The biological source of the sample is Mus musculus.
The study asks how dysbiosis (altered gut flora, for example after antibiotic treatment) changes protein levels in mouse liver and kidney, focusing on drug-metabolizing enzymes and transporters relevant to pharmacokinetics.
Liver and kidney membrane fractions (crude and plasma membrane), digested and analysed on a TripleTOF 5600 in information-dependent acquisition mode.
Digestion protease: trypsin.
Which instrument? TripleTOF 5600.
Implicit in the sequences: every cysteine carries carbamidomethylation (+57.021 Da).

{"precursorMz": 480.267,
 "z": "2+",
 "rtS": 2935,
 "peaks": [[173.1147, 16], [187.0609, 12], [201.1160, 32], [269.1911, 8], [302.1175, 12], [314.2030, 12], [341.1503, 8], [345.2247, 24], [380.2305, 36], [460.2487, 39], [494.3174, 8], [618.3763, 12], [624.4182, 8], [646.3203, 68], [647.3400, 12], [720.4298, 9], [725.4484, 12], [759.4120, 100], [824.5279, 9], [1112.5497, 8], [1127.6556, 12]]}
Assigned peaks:
y3 345.2247
y4 460.2487
y5 646.3203
y6 759.4120
b3 314.2030
Hits: {"SLLWDVAR": 0.99}
Modified residues: none
Monoisotopic mass: 958.5236 Da
Intensity explained: 53%
Bonds covered: 4 of 7
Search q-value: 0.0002
Organism: Mus musculus
Measured neutral mass: 958.519 Da
Residues whose order the peaks leave open: S1-L2, V6-R8